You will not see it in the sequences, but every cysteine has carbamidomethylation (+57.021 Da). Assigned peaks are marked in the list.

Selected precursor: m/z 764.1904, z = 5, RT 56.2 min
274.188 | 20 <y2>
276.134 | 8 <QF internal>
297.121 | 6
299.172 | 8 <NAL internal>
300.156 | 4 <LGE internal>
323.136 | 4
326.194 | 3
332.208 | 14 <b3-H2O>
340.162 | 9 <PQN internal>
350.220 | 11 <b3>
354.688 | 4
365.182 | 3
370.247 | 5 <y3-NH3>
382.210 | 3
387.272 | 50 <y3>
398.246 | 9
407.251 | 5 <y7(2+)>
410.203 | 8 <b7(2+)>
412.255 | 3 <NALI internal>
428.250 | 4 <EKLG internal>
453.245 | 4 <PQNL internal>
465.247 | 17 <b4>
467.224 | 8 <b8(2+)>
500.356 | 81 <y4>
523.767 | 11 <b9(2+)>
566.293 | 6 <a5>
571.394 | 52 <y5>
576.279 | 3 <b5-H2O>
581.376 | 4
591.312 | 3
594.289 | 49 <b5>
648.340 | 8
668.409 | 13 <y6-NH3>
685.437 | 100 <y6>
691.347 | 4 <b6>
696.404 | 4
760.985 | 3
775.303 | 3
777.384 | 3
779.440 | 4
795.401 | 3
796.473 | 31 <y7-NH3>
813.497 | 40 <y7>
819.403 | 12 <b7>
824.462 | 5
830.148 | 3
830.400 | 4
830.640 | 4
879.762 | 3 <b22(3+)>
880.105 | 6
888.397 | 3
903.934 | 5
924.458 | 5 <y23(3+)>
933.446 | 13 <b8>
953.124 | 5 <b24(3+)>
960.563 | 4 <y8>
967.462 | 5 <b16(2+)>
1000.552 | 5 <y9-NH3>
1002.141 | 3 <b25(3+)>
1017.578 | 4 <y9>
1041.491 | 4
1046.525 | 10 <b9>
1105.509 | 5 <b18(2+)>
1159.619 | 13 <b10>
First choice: HLVDEPQNLIKQN(deam)CDQFEKLGEYGFQNALIVR [0.40]; else HLVDEPQNLIKQ(deam)NCDQFEKLGEYGFQNALIVR [0.25]; else HLVDEPQNLIKQNCDQ(deam)FEKLGEYGFQNALIVR [0.25]
From protein: Albumin (ALB, P02769) | Protein's organism: Bos taurus | Neutral mass: 3815.916 Da

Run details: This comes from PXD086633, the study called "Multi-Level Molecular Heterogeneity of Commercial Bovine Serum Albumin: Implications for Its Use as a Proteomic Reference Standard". The sample was prepared from Bos taurus. Conditions of this sample: material: commercial serum albumin preparation; commercial source: VWR; extract: reduced, carbamidomethylated, trypsin digest. The digesting enzyme was trypsin. Mass spectrometer: Q Exactive. Fragmentation method: HCD.